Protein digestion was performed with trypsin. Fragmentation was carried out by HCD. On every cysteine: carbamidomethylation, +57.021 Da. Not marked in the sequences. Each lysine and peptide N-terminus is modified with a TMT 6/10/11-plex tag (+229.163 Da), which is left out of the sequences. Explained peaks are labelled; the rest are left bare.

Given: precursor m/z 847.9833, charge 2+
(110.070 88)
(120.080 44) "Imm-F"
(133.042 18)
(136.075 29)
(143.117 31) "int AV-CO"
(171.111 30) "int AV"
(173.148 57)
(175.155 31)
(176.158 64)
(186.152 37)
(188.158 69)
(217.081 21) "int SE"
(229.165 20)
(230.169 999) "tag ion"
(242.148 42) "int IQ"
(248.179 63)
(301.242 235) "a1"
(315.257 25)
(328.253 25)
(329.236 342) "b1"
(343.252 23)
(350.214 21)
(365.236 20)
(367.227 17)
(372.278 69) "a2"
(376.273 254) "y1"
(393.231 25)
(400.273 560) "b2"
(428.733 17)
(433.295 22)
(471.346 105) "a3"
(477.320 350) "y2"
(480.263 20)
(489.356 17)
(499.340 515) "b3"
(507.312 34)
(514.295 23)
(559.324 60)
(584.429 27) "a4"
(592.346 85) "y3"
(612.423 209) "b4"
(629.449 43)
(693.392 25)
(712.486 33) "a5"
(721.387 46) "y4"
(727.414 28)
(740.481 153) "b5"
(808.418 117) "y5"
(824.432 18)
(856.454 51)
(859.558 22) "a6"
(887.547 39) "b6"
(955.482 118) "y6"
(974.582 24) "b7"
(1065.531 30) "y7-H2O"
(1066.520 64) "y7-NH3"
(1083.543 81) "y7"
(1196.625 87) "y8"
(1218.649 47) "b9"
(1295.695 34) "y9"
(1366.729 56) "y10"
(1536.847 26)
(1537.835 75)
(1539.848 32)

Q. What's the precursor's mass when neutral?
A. 1693.952 Da [(m/z − 1.00728) × 2].

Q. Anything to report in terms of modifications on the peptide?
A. No, there is none to report.

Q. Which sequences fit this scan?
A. VAVIQFSEDTK (prob. 99%)

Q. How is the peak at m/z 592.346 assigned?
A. For m/z 592.346, the assignment is y3: the last 3 residues (DTK), charge 1+.

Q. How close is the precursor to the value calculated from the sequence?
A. The error is -8.0 ppm relative to the theoretical m/z of 847.9901.